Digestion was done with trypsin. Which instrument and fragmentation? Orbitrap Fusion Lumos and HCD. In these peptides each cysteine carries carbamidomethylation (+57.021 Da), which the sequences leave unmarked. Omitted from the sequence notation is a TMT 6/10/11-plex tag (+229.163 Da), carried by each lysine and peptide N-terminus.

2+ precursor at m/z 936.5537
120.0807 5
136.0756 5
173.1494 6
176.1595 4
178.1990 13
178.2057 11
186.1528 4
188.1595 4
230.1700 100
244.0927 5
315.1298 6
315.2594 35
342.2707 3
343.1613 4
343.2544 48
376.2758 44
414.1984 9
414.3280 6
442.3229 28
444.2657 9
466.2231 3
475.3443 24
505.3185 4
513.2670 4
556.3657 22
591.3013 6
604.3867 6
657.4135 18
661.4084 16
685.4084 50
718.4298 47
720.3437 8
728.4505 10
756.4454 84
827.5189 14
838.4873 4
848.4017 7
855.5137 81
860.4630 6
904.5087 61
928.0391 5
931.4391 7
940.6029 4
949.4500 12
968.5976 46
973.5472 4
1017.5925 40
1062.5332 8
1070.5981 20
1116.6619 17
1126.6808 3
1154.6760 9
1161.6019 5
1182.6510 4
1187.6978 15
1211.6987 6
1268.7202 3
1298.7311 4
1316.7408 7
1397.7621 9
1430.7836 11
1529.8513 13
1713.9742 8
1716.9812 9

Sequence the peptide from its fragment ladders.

The precursor m/z of 936.5537 at charge 2+ translates to a neutral mass of 1871.093 Da.

The y-ion series, read from the C-terminus, with a start of 19.018 (water plus a proton):
y1 376.2758: +357.2580 = K(+229.16)
y2 475.3443: +99.0685 = V
y3 604.3867: +129.0424 = E
y4 661.4084: +57.0217 = G
y5 718.4298: +57.0214 = G
y6 904.5087: +186.0789 = W
y7 1017.5925: +113.0838 = L/I
y8 1116.6619: +99.0694 = V
y9 1187.6978: +71.0359 = A
y10 1316.7408: +129.0430 = E
y11 1430.7836: +114.0428 = N
y12 1529.8513: +99.0677 = V
Delta (MH+ - last y): 342.25 = L/I with the terminal +229.16

The b series goes from the N-terminus, and its starting value is a proton (1.007):
b1 343.2544: +342.2471 = L/I with the terminal +229.16
b2 442.3229: +99.0685 = V
b3 556.3657: +114.0428 = N
b4 685.4084: +129.0427 = E
b5 756.4454: +71.0370 = A
b6 855.5137: +99.0683 = V
b7 968.5976: +113.0839 = L/I
b8 1154.6760: +186.0784 = W
b9 1211.6987: +57.0227 = G
b10 1268.7202: +57.0215 = G
b11 1397.7621: +129.0419 = E
MH+ minus water minus the last b ion: 456.33 = tentatively K(+229.16) + V, order unknown

The peptide matched here is IVNEAVIWGGEVK; its mass is calculated as 1871.092 Da. The steps do not tell L from I, so the letters chosen there are not shown by the ladders.

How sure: 99%
Identified fragments: {"cleaved tag": 230.1700, "b5": 756.4454, "b6": 855.5137, "y6": 904.5087, "b4": 685.4084, "b1": 343.2544, "y5": 718.4298, "b7": 968.5976, "y1": 376.2758, "y7": 1017.5925, "a1": 315.2594, "b2": 442.3229, "y2": 475.3443, "b3": 556.3657, "a4": 657.4135, "y8": 1116.6619, "y4": 661.4084, "y9": 1187.6978, "a6": 827.5189, "y12": 1529.8513, "y11": 1430.7836, "a5": 728.4505, "b11": 1397.7621, "int VNEA": 414.1984, "b8": 1154.6760, "y10": 1316.7408, "a2": 414.3280, "b9": 1211.6987, "y3": 604.3867, "int NEA": 315.1298, "precursor-NH3 2+": 928.0391, "int NE": 244.0927, "a7": 940.6029, "y10-H2O": 1298.7311, "int VNE": 343.1613, "b6-NH3": 838.4873, "a8": 1126.6808, "b10": 1268.7202}
Probably mixed in: MTEEQTLVMYSGHPLGLFPSSPR, 3+, precursor 936.14. Ions: b3 591.3013, b4 720.3437, b5 848.4017, y8 860.4630, b6 949.4500, y9 973.5472, b7 1062.5332, y10 1070.5981, b8 1161.6019